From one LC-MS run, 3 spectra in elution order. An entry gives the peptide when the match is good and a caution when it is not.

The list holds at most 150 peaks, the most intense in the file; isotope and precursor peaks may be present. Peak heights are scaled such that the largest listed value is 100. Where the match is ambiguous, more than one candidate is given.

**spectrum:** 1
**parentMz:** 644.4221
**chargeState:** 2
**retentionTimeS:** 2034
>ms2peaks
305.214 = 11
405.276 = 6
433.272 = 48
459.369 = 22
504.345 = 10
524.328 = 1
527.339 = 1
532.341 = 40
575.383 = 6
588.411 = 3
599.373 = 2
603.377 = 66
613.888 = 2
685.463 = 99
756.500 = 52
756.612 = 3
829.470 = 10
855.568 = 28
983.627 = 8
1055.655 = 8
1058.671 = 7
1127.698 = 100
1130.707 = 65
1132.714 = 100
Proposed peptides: no peptide assigned

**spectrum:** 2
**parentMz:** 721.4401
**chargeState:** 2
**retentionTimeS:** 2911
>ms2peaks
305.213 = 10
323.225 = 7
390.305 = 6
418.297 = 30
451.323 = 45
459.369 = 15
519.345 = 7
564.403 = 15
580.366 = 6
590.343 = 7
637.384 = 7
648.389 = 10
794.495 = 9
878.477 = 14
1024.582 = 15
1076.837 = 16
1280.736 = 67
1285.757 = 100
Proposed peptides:
1. (+304.21)-LTETELK(+304.21) [high]
Theoretical neutral mass: 1440.8685 Da | Precursor mass error: -2.0 ppm | Backbone bonds with an ion: 5 of 6 | Order not fixed by the main ion series: T4-E5
Marked peaks: 305.213: intact tag, 390.305: a1, 418.297: b1, 451.323: y1, 519.345: b2, 564.403: y2, 648.389: b3, 794.495: y4, 878.477: b5, 1024.582: y6

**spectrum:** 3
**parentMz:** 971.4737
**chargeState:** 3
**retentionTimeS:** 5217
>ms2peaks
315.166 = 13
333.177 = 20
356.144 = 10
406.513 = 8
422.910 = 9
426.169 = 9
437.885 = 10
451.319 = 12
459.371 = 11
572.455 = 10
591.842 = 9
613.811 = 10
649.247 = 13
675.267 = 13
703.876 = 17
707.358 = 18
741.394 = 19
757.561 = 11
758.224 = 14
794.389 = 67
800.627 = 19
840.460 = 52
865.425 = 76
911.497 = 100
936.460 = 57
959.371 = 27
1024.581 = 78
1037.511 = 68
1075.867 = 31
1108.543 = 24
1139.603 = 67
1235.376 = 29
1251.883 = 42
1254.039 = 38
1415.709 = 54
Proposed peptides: no peptide assigned

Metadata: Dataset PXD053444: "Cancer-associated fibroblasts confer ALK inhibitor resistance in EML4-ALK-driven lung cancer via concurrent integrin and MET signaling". Organism of origin: Homo sapiens. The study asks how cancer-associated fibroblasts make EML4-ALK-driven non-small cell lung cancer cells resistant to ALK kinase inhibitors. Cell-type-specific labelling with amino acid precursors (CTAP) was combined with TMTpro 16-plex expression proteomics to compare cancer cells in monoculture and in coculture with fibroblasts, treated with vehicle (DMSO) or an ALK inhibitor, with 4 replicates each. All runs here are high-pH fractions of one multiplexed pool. Urea lysis, reduction/alkylation, Lys-C digestion, TMTpro 16-plex labelling, pooling, high-pH reversed-phase fractionation into 24 concatenated fractions; nanoLC C18 120-min gradient, Q Exactive HF-X, top-20 DDA. Sample details: run type: fraction series; extract: whole proteome (no phospho-enrichment); tmt channels: vehicle (DMSO) or ALK inhibitor (AL1), monoculture or coculture with fibroblasts, 4 replicates each; fraction: 13.